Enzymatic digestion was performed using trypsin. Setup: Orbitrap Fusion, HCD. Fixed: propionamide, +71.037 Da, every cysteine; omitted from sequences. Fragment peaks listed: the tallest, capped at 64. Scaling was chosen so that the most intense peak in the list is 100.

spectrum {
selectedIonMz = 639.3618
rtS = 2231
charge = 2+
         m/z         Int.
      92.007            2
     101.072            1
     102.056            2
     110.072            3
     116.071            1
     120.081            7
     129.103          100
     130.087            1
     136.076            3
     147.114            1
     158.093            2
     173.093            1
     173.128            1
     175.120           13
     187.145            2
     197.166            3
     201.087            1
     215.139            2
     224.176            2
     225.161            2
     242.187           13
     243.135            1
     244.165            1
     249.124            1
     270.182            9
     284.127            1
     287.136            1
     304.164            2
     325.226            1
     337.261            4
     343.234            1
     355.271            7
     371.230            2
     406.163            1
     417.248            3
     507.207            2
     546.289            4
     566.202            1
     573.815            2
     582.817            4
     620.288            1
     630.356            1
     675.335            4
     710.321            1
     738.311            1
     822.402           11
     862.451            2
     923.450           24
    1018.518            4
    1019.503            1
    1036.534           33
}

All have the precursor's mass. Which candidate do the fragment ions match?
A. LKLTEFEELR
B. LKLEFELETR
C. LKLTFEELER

Select C (LKLTFEELER).

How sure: 99%
Ions assigned:
y(8) 1036.534
y(7) 923.450
b(2) 242.187
y(1) 175.120
y(6) 822.402
imm(F) 120.081
b(3) 355.271
b(3)-H2O 337.261
y(9)++ 582.817
y(4) 546.289
y(5) 675.335
y(8)-H2O 1018.518
y(3) 417.248
imm(E) 102.056
b(2)-NH3 225.161
int(LT-CO) 187.145
y(1)-NH3 158.093
b(2)-H2O 224.176
int(LT) 215.139
y(9)-H2O++ 573.815
y(2) 304.164
int(TFEE) 507.207
int(EL) 243.135
prec-H2O++ 630.356
int(TF) 249.124
int(KLT) 343.234
int(KLT-H2O) 325.226
y(8)-NH3 1019.503
y(2)-NH3 287.136
int(FEE) 406.163